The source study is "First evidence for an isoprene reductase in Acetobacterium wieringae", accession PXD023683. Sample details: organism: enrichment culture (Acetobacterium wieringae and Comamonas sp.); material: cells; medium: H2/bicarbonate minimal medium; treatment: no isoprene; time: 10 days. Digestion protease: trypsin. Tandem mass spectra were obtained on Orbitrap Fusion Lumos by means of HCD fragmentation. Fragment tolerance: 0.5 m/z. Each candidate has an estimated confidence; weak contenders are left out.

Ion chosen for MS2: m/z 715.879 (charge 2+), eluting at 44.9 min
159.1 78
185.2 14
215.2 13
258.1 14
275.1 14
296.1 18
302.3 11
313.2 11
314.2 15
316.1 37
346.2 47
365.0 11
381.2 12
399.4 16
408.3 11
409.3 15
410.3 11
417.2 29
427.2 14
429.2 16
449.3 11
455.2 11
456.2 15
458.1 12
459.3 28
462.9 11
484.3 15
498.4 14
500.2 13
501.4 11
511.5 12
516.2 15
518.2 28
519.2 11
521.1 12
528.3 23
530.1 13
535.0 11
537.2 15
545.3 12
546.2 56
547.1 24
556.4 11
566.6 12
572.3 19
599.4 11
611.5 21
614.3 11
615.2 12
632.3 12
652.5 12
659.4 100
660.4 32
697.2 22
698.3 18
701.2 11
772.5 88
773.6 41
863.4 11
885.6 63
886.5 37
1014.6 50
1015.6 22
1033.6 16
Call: N(deam)DWEIISLIAQK (0.98)
Mods: deamidation on N1 | Elemental formula: C65H103N15O21 | Intensity explained: 53% | Bond coverage: 8 of 11 | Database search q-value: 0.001 | Precursor neutral mass: 1429.743 Da
Peak annotations: immonium W = 159.1 | y2 = 275.1 | y3 = 346.2 | b3 = 417.2 | y4 = 459.3 | a4 = 518.2 | b4 = 546.2 | b4 isotope = 547.1 | y5 = 572.3 | y6 = 659.4 | y6 isotope = 660.4 | y7 = 772.5 | y7 isotope = 773.6 | y8 = 885.6 | y8 isotope = 886.5 | y9 = 1014.6 | y9 isotope = 1015.6